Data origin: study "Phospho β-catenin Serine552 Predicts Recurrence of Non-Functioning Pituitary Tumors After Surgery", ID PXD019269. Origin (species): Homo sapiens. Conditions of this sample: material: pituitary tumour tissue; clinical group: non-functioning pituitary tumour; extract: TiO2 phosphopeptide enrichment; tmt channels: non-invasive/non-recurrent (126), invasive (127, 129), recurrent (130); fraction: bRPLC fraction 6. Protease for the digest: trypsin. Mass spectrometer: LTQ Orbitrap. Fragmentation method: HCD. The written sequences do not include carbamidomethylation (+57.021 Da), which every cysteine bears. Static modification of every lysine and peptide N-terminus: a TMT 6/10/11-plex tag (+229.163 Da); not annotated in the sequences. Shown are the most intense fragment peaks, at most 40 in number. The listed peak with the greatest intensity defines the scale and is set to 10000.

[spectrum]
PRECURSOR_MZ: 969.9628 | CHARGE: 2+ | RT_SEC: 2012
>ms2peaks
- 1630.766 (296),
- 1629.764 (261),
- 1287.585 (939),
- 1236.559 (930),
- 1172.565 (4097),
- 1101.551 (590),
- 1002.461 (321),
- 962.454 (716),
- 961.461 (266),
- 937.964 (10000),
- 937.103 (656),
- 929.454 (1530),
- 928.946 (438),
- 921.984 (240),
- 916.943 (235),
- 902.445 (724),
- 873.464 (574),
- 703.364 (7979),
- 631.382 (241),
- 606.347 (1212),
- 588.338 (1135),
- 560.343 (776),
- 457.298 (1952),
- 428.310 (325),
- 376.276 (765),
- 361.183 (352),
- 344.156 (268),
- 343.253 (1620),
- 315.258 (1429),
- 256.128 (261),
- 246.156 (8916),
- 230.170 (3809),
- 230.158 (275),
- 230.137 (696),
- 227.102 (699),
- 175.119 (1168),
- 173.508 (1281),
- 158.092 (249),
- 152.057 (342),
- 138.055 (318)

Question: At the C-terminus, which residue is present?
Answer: R = arginine.

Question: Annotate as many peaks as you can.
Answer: 158.09 -> y1-NH3, 175.12 -> y1, 230.17 -> intact tag, 246.16 -> y2, 315.26 -> a1, 343.25 -> b1, 344.16 -> y3-NH3, 361.18 -> y3, 457.30 -> b2, 560.34 -> a3, 588.34 -> b3, 703.36 -> b4, 873.46 -> b6, 937.96 -> precursor-CH4SO++, 961.46 -> precursor-NH3++, 1002.46 -> y10-CH4SO, 1101.55 -> b8, 1172.57 -> y12-CH4SO, 1236.56 -> y12, 1287.59 -> y13-CH4SO, 1629.76 -> b14-CH4SO, 1630.77 -> b14-CH4SO iso1

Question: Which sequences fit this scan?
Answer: INMN[Deamidated]GINNSSGM[Oxidation]VDAR (prob. 0.99)

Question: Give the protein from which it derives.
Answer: Ubiquitin-conjugating enzyme E2 variant 2 (UBE2V2, Q15819), residues 86 to 101.